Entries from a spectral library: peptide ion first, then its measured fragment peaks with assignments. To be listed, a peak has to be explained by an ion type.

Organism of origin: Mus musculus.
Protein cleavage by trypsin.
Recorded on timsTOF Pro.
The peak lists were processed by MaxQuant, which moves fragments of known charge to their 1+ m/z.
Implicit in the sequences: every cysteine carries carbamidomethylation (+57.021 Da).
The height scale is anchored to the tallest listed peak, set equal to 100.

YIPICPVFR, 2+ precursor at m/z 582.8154
pic 249.160 / 2.8 a2
pic 277.158 / 2.2 b2
pic 518.308 / 5.5 y4
pic 647.325 / 1.4 b5
pic 678.339 / 16.6 y5
pic 791.429 / 5.7 y6
pic 888.476 / 100.0 y7
pic 1001.557 / 1.6 y8
Confidence: very strong, 99%

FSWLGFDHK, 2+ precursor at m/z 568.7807
pic 284.171 / 1.4 y2
pic 399.200 / 1.4 y3
pic 403.174 / 8.8 b3-H2O
pic 421.189 / 4.2 b3
pic 442.721 / 2.3 y7-H2O²⁺
pic 457.185 / 4.6 internal GFDH
pic 495.246 / 5.6 y8²⁺
pic 534.272 / 2.8 b4
pic 546.268 / 2.7 y4
pic 559.775 / 7.3 parent-H2O²⁺
pic 585.278 / 8.4 y5-H2O
pic 603.287 / 49.8 y5
pic 698.370 / 2.4 y6-H2O
pic 716.373 / 48.4 y6
pic 885.425 / 4.0 y7-NH3
pic 902.452 / 43.5 y7
pic 989.488 / 14.7 y8
pic 1136.552 / 100.0 parent
Confidence: very strong, 99%